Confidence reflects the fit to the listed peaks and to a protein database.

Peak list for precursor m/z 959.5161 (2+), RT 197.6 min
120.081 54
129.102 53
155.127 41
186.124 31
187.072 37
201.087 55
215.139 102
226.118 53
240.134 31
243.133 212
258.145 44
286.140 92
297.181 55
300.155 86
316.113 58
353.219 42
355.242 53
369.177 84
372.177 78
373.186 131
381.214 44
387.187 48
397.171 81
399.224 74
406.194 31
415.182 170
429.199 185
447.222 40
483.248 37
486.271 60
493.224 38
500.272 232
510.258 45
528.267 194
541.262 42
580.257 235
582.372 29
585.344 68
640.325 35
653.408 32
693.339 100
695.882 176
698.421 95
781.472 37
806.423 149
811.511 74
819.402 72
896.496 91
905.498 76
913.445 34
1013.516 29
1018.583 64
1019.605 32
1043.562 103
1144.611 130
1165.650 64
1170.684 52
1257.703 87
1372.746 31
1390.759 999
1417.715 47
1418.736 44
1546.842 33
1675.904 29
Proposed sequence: IEEGVPQFLVLISSGKSD 99%
Modified residues: none
Elemental formula: C86H140N20O29
Explained intensity: 69%
Order taken from the database: I1-E2, P6-Q7, G15-D18
Annotated peaks:
120.081 54 Imm-F
129.102 53 ?
155.127 41 ?
186.124 31 GK internal
187.072 37 EG internal
201.087 55 ?
215.139 102 a2
226.118 53 PQ internal
240.134 31 ?
243.133 212 b2
258.145 44 ?
286.140 92 EGV internal
297.181 55 ?
300.155 86 ?
316.113 58 EEG internal
353.219 42 ?
355.242 53 ?
369.177 84 ?
372.177 78 b3
373.186 131 PQF internal
381.214 44 ?
387.187 48 ?
397.171 81 ?
399.224 74 ?
406.194 31 y4
415.182 170 EEGV internal
429.199 185 b4
447.222 40 ?
483.248 37 ?
486.271 60 PQFL internal
493.224 38 y5
500.272 232 a5
510.258 45 b5-H2O
528.267 194 b5
541.262 42 ?
580.257 235 y6
582.372 29 ?
585.344 68 PQFLV internal
640.325 35 ?
653.408 32 ?
693.339 100 y7
695.882 176 y13^2
698.421 95 PQFLVL internal
781.472 37 ?
806.423 149 y8
811.511 74 ?
819.402 72 ?
896.496 91 ?
905.498 76 y9
913.445 34 ?
1013.516 29 b9
1018.583 64 y10
1019.605 32 ?
1043.562 103 ?
1144.611 130 ?
1165.650 64 y11
1170.684 52 ?
1257.703 87 ?
1372.746 31 y13-H2O
1390.759 999 y13
1417.715 47 ?
1418.736 44 ?
1546.842 33 y15
1675.904 29 y16

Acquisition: Source species: Homo sapiens. FFPE tissue protein extraction, FASP digestion, super-SILAC spike-in, SAX fractionation into 6 fractions, LC-MS/MS on Q Exactive. Experimental condition: material: FFPE prostate tissue; extract: whole cell protein extract; method: super-SILAC spike-in, SAX fractionation, Q Exactive. The spectra were recorded with HCD fragmentation.